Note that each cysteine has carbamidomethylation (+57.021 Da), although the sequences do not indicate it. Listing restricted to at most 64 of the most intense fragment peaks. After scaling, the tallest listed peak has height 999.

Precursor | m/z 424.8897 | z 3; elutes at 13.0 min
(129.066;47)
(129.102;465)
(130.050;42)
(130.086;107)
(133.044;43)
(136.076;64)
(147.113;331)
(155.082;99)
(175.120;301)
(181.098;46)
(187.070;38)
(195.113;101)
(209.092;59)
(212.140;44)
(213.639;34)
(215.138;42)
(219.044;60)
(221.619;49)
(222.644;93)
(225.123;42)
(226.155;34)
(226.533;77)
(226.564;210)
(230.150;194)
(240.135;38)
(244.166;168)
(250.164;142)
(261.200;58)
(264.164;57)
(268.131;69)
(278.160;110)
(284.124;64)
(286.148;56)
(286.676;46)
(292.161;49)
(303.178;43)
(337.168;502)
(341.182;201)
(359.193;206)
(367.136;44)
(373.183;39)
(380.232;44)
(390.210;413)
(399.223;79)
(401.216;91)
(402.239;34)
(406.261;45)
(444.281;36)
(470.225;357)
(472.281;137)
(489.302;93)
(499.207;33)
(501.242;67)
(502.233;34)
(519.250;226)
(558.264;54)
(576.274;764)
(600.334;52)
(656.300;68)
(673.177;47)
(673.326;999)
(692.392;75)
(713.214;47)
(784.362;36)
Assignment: TKELQPGESQR 99%
Mods: none
Elemental formula: C52H89N17O20
Precursor error: +0.2 ppm
Explained intensity: 57%
Protein match: Beta-glucosidase (SAMN02745226_00449, A0A1M7S474)
Position in protein: 657-667
Taxon: Fervidobacterium gondwanense
Neutral mass: 1271.647 Da
Matched peaks:
- 155.082: internal-PG
- 175.120: y1
- 187.070: internal-GE
- 212.140: b2-H2O
- 230.150: b2
- 284.124: internal-PGE
- 286.148: y2-NH3
- 292.161: b5-NH3++
- 303.178: y2
- 337.168: y6++
- 341.182: b3-H2O
- 359.193: b3
- 373.183: y3-NH3
- 390.210: y3
- 444.281: a4
- 472.281: b4
- 501.242: y4-H2O
- 502.233: y4-NH3
- 519.250: y4
- 558.264: y5-H2O
- 576.274: y5
- 600.334: b5
- 656.300: y6-NH3
- 673.326: y6
- 784.362: y7-NH3

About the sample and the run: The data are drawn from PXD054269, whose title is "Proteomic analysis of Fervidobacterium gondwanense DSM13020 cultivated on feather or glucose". Sample source (organism): Fervidobacterium gondwanense DSM 13020. Recorded for this sample: strain: DSM 13020; genome: CP126501. Digestion of the proteins employed trypsin. Instrument used: Orbitrap Exploris 480.